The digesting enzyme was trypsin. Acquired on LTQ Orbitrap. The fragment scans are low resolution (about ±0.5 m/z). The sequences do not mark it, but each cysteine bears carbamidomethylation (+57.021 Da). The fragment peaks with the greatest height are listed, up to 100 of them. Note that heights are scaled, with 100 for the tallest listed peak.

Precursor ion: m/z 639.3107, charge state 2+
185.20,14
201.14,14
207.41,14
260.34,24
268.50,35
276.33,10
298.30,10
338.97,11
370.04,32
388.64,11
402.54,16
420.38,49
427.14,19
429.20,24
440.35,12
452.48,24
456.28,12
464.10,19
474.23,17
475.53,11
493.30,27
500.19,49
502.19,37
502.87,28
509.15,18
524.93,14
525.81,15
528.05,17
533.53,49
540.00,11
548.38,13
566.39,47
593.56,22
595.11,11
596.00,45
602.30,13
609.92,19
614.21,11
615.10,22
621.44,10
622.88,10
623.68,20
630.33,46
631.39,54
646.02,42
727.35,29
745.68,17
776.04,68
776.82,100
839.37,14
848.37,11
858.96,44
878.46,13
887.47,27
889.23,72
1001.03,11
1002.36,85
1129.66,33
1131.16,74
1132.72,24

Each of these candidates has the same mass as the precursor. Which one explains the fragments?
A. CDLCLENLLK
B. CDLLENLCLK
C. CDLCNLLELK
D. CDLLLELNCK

Answer: B (CDLLENLCLK). Matched ions (b and y): 6 for A, 12 for B, 8 for C and 8 for D.

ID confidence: almost certain
Ions assigned:
y2	260.34
y3	420.38
y4	533.53
y6²⁺	388.64
y7	889.23
y8	1002.36
b2	276.33
b4	502.19
b5	631.39
b6-H2O	727.35
a4	474.23
precursor-H2O²⁺	630.33